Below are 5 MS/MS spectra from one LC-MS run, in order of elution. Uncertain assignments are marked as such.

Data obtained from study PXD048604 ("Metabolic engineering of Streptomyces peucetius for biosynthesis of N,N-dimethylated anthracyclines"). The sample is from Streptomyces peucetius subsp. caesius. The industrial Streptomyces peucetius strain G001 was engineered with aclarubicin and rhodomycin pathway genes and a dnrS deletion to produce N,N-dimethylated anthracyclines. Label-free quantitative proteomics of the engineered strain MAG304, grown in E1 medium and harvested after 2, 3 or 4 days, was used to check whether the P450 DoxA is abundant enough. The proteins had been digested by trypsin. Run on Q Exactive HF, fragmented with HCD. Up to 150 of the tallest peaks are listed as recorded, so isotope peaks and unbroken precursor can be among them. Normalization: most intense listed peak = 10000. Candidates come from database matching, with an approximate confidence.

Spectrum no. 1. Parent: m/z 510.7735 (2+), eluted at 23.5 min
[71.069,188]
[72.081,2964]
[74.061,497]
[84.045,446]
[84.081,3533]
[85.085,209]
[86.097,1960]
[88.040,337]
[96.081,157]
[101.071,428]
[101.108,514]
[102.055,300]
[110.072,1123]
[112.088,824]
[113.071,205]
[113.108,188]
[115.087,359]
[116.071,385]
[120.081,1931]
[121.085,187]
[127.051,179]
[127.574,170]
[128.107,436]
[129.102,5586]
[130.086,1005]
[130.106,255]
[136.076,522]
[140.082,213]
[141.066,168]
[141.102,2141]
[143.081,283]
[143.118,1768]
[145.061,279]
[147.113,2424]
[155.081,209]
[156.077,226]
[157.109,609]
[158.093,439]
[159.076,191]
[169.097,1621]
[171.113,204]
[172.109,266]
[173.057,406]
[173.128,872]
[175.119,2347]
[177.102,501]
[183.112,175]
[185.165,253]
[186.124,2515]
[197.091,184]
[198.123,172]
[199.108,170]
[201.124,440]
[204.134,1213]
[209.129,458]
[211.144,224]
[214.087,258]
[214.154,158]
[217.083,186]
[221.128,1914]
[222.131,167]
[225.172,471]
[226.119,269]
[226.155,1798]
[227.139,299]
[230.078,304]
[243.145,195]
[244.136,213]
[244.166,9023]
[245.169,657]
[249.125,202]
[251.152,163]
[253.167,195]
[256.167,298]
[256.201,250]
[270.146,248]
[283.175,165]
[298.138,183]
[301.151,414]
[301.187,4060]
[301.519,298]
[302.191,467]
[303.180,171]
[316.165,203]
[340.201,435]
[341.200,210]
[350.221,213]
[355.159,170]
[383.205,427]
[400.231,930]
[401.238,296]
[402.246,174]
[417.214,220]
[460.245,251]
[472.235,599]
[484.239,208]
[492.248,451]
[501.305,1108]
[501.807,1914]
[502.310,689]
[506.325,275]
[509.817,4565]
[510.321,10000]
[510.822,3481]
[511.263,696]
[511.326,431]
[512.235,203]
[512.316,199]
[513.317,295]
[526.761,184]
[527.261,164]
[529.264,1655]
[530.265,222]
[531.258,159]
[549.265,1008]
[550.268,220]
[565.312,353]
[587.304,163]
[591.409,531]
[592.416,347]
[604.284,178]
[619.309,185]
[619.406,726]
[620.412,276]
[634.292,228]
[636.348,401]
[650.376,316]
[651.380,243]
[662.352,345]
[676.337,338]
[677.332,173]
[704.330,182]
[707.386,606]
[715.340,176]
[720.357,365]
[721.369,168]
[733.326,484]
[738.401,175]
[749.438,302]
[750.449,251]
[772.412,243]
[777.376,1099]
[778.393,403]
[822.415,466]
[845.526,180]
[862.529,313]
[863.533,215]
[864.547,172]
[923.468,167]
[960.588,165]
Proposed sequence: TFK[Carbamidomethyl]DIDPK
Match confidence: likely
Other contenders: -
Peak labels: 74.061 a(1), 84.081 imm K-NH3, 85.085 imm K-NH3 isotope, 86.097 imm L/I, 88.040 imm D, 101.108 imm K, 120.081 imm F, 121.085 imm F isotope, 129.102 y(1)-H2O, 130.086 y(1)-NH3, 130.106 y(1)-H2O isotope, 147.113 y(1), 221.128 a(2), 222.131 a(2) isotope, 226.155 y(2)-H2O, 227.139 y(2)-NH3, 244.166 y(2), 245.169 y(2) isotope, 249.125 b(2), 417.214 b(3)-NH3, 460.245 y(7) 2+, 529.264 int(K[Carbamidomethyl]DID), 530.265 int(K[Carbamidomethyl]DID) isotope, 531.258 b(4)-H2O, 549.265 b(4), 550.268 b(4) isotope, 587.304 y(5), 662.352 b(5), 772.412 y(6), 777.376 b(6)

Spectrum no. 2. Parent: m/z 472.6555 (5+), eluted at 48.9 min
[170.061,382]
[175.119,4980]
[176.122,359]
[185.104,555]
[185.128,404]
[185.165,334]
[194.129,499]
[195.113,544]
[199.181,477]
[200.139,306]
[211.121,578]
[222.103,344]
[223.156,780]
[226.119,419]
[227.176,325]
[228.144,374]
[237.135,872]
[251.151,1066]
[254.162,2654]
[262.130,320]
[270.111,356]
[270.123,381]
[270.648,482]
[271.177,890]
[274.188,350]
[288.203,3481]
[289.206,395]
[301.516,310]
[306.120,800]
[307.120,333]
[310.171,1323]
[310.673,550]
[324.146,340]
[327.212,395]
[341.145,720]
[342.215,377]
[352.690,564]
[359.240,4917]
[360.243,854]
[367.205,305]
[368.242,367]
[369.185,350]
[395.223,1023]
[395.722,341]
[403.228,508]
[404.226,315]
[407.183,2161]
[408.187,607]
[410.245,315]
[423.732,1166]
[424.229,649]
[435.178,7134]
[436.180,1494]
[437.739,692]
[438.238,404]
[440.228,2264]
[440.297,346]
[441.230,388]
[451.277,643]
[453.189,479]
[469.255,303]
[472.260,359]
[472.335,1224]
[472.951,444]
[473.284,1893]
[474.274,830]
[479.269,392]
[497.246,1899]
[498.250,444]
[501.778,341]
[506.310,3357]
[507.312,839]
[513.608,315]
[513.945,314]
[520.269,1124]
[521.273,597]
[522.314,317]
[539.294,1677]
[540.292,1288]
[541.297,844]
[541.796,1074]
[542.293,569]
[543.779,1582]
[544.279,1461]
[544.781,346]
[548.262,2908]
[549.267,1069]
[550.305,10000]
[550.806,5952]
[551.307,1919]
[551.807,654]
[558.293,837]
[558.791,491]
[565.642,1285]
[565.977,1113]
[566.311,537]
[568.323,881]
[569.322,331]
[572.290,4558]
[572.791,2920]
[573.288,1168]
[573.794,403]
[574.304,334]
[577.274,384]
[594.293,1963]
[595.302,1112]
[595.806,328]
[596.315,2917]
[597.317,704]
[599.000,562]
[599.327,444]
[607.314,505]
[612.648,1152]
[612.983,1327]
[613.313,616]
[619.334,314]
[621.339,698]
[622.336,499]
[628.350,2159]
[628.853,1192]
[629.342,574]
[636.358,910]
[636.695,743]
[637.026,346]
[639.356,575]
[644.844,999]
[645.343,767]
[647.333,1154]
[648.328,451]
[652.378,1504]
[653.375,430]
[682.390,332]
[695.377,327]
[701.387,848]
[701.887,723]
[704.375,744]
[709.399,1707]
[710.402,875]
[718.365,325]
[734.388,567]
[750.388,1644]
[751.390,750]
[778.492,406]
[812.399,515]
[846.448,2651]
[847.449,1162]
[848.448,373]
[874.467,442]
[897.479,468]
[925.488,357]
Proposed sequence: EWHLVARPN[Deamidated]GVPRPQDFALR
Match confidence: very likely
Other contenders: -
Peak labels: 175.119 y(1), 176.122 y(1) isotope, 185.128 int(AL), 223.156 int(HL-CO), 226.119 int(PQ), 228.144 int(AR), 251.151 int(HL), 254.162 int(RP), 270.111 int(PN[Deamidated]G), 271.177 y(2)-NH3, 288.203 y(2), 289.206 y(2) isotope, 324.146 int(WH), 327.212 int(VAR), 341.145 int(PQD), 342.215 y(3)-NH3, 359.240 y(3), 360.243 y(3) isotope, 367.205 y(9) 3+, 423.732 y(7) 2+, 424.229 y(7) 2+ isotope, 435.178 b(3)-H2O, 436.180 b(3)-H2O isotope, 437.739 b(7)-H2O 2+, 438.238 b(7)-H2O 2+ isotope, 440.228 int(ARPN[Deamidated]), 440.297 int(LVAR), 441.230 int(ARPN[Deamidated]) isotope, 453.189 b(3), 469.255 precursor-NH3 5+, 497.246 int(RPQD), 498.250 int(RPQD) isotope, 501.778 y(8) 2+, 506.310 y(4), 507.312 y(4) isotope, 541.796 y(9)-NH3 2+, 542.293 y(9)-NH3 2+ isotope, 543.779 b(9)-H2O 2+, 544.279 b(9)-H2O 2+ isotope, 544.781 b(9)-H2O 2+ 2nd isotope, 548.262 b(4)-H2O, 549.267 b(4)-H2O isotope, 550.305 y(9) 2+, 550.806 y(9) 2+ isotope, 551.307 y(9) 2+ 2nd isotope, 551.807 y(9) 2+ 3rd isotope, 565.642 y(15) 3+, 565.977 y(15) 3+ isotope, 566.311 y(15) 3+ 2nd isotope, 572.290 b(10)-H2O 2+, 572.791 b(10)-H2O 2+ isotope, 573.288 b(10)-H2O 2+ 2nd isotope, 573.794 b(10)-H2O 2+ 3rd isotope, 621.339 y(5), 622.336 int(PN[Deamidated]GVPR), 628.350 y(11) 2+, 628.853 y(11) 2+ isotope, 636.358 y(17) 3+, 636.695 y(17) 3+ isotope, 637.026 y(17) 3+ 2nd isotope, 647.333 b(5)-H2O, 718.365 b(6)-H2O, 734.388 y(13) 2+, 846.448 y(7), 847.449 y(7) isotope, 848.448 y(7) 2nd isotope, 874.467 b(7)-H2O

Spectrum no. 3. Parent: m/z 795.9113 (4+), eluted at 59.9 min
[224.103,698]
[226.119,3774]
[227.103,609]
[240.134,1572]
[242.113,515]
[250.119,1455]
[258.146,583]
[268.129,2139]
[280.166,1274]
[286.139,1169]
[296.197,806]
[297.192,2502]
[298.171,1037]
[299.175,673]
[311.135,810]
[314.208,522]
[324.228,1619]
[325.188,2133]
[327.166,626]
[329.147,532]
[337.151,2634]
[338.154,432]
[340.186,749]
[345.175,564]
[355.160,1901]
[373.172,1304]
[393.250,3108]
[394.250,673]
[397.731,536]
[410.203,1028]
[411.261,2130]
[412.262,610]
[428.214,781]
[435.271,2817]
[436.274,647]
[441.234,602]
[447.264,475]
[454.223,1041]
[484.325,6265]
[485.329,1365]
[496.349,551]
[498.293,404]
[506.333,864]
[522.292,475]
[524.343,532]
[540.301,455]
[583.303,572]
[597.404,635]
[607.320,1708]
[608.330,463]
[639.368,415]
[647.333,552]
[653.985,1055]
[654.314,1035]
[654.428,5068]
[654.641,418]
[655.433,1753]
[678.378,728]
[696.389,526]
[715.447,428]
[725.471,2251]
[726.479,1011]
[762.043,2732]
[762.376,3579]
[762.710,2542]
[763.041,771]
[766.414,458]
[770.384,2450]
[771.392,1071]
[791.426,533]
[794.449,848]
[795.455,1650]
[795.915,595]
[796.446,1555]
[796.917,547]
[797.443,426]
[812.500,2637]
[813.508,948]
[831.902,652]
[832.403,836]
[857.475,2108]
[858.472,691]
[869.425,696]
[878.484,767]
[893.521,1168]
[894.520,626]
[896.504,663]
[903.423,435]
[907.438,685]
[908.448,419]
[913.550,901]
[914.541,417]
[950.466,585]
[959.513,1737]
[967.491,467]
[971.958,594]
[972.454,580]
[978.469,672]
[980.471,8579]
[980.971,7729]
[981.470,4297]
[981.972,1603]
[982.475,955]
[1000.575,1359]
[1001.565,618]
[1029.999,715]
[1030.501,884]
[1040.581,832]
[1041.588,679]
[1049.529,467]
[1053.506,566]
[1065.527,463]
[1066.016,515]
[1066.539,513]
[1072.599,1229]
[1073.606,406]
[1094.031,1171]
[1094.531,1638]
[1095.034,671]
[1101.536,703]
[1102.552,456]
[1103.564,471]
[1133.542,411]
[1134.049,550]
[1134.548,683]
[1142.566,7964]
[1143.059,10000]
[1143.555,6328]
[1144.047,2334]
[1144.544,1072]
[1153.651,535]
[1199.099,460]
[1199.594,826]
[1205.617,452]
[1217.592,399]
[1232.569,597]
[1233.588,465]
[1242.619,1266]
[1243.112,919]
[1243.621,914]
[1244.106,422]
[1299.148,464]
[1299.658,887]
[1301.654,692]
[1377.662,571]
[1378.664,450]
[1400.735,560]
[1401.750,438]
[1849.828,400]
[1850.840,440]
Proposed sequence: SPTSPLLSLPGAVPAEGRDEGVAAHYGDLFR selected as M+1
Match confidence: near certain
Other contenders: -
Peak labels: 226.119 int(PGA), 258.146 a(3), 268.129 b(3)-H2O, 286.139 b(3), 296.197 int(LLS-H2O), 314.208 int(LLS), 324.228 int(PLL), 325.188 int(PGAV), 345.175 a(4), 355.160 b(4)-H2O, 373.172 b(4), 411.261 int(SPLL), 412.262 int(SPLL) isotope, 435.271 y(3), 436.274 y(3) isotope, 454.223 y(7) 2+, 524.343 int(PLLSL), 583.303 b(6), 607.320 y(5), 653.985 y(18) 3+, 654.314 y(18) 3+ isotope, 678.378 b(7)-H2O, 696.389 b(7), 762.043 y(22) 3+, 762.376 y(22) 3+ isotope, 762.710 y(22) 3+ 2nd isotope, 763.041 y(22) 3+ 3rd isotope, 770.384 y(6), 771.392 y(6) isotope, 831.902 y(15) 2+, 832.403 y(15) 2+ isotope, 857.475 b(18)-NH3 2+, 878.484 b(9)-H2O, 896.504 b(9), 907.438 y(7), 908.448 y(7) isotope, 971.958 y(18)-NH3 2+, 972.454 y(18)-NH3 2+ isotope, 978.469 y(8), 980.471 y(18) 2+, 980.971 y(18) 2+ isotope, 981.470 y(18) 2+ 2nd isotope, 981.972 y(18) 2+ 3rd isotope, 1029.999 y(19) 2+, 1030.501 y(19) 2+ isotope, 1049.529 y(9), 1065.527 y(20) 2+, 1094.031 y(21) 2+, 1094.531 y(21) 2+ isotope, 1095.034 y(21) 2+ 2nd isotope, 1133.542 y(22)-H2O 2+, 1134.049 y(22)-H2O 2+ isotope, 1134.548 y(22)-H2O 2+ 2nd isotope, 1142.566 y(22) 2+, 1143.059 y(22) 2+ isotope, 1143.555 y(22) 2+ 2nd isotope, 1144.047 y(22) 2+ 3rd isotope, 1199.099 y(23) 2+, 1199.594 y(23) 2+ isotope, 1205.617 y(11), 1233.588 y(24)-H2O 2+, 1242.619 y(24) 2+, 1243.112 y(24) 2+ isotope, 1243.621 y(24) 2+ 2nd isotope, 1299.148 y(25) 2+, 1299.658 y(25) 2+ isotope

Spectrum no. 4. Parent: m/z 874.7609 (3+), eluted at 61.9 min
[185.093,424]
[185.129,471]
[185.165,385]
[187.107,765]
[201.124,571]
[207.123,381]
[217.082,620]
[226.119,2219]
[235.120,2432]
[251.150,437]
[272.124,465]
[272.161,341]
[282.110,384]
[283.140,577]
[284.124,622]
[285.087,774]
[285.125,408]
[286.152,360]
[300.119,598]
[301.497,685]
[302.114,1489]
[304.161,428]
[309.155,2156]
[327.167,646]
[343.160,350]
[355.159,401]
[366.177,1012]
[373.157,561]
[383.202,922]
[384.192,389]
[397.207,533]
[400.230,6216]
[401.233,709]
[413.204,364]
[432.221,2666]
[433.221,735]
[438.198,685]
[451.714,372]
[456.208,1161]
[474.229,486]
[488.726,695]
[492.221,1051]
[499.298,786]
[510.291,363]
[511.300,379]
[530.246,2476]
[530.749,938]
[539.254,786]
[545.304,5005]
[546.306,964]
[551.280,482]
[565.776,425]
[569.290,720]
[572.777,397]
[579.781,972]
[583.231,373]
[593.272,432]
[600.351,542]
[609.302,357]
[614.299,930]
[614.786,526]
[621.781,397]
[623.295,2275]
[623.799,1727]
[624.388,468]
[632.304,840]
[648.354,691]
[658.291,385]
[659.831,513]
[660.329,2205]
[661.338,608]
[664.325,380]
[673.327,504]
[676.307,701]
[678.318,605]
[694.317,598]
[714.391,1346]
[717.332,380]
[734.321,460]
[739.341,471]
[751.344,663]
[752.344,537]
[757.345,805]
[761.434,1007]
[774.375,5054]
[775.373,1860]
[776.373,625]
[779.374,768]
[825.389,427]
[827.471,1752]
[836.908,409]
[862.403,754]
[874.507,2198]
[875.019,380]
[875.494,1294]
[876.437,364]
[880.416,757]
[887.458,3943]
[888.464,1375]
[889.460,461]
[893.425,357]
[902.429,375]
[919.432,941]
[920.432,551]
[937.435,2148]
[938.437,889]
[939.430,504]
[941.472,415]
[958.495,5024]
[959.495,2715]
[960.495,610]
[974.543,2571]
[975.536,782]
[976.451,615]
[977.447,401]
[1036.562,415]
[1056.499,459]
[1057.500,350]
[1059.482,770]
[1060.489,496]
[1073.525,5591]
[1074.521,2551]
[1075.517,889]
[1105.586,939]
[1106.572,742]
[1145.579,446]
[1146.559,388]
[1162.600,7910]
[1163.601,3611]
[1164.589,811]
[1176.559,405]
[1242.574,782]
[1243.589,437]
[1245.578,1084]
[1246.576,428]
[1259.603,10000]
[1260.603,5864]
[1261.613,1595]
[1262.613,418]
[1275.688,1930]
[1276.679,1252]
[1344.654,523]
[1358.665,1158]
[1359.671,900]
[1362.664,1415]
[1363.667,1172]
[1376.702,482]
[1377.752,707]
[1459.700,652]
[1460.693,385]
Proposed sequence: SVPHAGETTGPQTVWDALNDLGAER selected as M+1
Match confidence: near certain
Other contenders: -
Peak labels: 185.129 int(AL), 187.107 b(2), 201.124 int(TV), 207.123 int(PH-CO), 226.119 int(PQ), 235.120 int(PH), 283.140 int(GPQ), 286.152 y(2)-H2O, 302.114 int(WD), 304.161 y(2), 309.155 int(PQT-H2O), 327.167 int(PQT), 343.160 int(LND), 432.221 y(4), 433.221 y(4) isotope, 492.221 int(PHAGE), 545.304 y(5), 546.306 y(5) isotope, 572.777 b(12)-H2O 2+, 593.272 int(PHAGET), 623.295 b(13)-H2O 2+, 623.799 b(13)-H2O 2+ isotope, 632.304 b(13) 2+, 660.329 y(6), 661.338 y(6) isotope, 673.327 b(14)-NH3 2+, 678.318 b(7), 757.345 y(7)-NH3, 774.375 y(7), 775.373 y(7) isotope, 776.373 y(7) 2nd isotope, 779.374 b(8), 862.403 b(9)-H2O, 880.416 b(9), 887.458 y(8), 888.464 y(8) isotope, 889.460 y(8) 2nd isotope, 919.432 b(10)-H2O, 920.432 b(10)-H2O isotope, 937.435 b(10), 938.437 b(10) isotope, 941.472 y(9)-NH3, 958.495 y(9), 959.495 y(9) isotope, 960.495 y(9) 2nd isotope, 1056.499 y(10)-NH3, 1057.500 y(10)-NH3 isotope, 1073.525 y(10), 1074.521 y(10) isotope, 1075.517 y(10) 2nd isotope, 1242.574 y(11)-NH3, 1245.578 b(13)-H2O, 1246.576 b(13)-H2O isotope, 1259.603 y(11), 1260.603 y(11) isotope, 1261.613 y(11) 2nd isotope, 1262.613 y(11) 3rd isotope, 1344.654 b(14)-H2O, 1358.665 y(12), 1359.671 y(12) isotope, 1362.664 b(14), 1363.667 b(14) isotope

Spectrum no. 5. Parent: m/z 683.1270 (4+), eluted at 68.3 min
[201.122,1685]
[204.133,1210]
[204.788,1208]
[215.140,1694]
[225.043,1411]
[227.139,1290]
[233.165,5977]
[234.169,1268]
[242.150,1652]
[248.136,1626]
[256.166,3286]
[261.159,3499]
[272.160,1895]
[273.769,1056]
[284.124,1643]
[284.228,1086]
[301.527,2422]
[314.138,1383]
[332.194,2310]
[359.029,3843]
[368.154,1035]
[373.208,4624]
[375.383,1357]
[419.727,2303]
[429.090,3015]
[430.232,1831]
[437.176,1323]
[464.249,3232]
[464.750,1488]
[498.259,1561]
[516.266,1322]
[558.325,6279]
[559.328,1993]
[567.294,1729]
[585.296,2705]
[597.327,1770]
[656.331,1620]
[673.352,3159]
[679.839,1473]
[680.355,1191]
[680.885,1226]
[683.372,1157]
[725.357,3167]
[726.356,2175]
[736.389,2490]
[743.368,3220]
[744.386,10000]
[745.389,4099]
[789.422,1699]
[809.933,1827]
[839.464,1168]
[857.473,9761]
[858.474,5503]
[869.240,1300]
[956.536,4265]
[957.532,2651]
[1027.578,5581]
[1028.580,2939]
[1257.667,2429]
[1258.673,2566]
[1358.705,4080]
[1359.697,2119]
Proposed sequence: SALQNAASIAALFLTTEAVIADK[Carbamidomethyl]PEK
Match confidence: likely
Other contenders: -
Peak labels: 201.122 int(SI), 215.140 int(LT), 233.165 int(LF-CO), 234.169 int(LF-CO) isotope, 242.150 int(LQ), 256.166 int(IAA), 261.159 int(LF), 272.160 b(3), 332.194 int(ALF), 373.208 y(3), 558.325 y(4), 559.328 y(4) isotope, 567.294 b(6)-H2O, 585.296 b(6), 656.331 b(7), 673.352 y(5), 725.357 b(8)-H2O, 726.356 b(8)-H2O isotope, 736.389 y(13) 2+, 743.368 b(8), 744.386 y(6), 745.389 y(6) isotope, 809.933 y(14) 2+, 839.464 y(7)-H2O, 857.473 y(7), 858.474 y(7) isotope, 956.536 y(8), 957.532 y(8) isotope, 1027.578 y(9), 1028.580 y(9) isotope, 1257.667 y(11), 1258.673 b(13), 1358.705 y(12), 1359.697 y(12) isotope